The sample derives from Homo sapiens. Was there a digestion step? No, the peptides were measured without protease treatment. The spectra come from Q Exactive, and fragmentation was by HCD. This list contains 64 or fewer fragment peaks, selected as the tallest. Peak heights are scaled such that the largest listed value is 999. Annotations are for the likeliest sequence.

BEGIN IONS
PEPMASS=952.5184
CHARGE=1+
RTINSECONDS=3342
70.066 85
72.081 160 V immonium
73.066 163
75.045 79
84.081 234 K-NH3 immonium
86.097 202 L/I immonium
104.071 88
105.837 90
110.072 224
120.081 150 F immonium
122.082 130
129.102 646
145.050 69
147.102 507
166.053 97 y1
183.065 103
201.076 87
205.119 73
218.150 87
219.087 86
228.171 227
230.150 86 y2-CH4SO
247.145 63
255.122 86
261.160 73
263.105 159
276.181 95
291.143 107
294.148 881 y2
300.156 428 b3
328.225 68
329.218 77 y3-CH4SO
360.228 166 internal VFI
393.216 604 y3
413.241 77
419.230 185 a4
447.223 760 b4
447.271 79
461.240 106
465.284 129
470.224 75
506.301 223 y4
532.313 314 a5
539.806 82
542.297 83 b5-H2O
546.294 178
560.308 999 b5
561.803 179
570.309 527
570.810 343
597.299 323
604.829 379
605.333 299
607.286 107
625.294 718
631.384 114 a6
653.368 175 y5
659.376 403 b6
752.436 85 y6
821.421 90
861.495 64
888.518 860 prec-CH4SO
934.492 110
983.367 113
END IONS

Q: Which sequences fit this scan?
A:
#1 AEVFIVKM(+15.99) | 99%

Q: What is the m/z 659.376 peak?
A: m/z 659.376, ion b6, the first 6 residues (AEVFIV), charge 1+.

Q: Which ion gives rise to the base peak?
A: m/z 560.308: b5, the first 5 residues (AEVFI), charge 1+.

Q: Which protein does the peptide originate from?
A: RNA-binding protein 25 (RBM25, P49756), residues 819 to 826.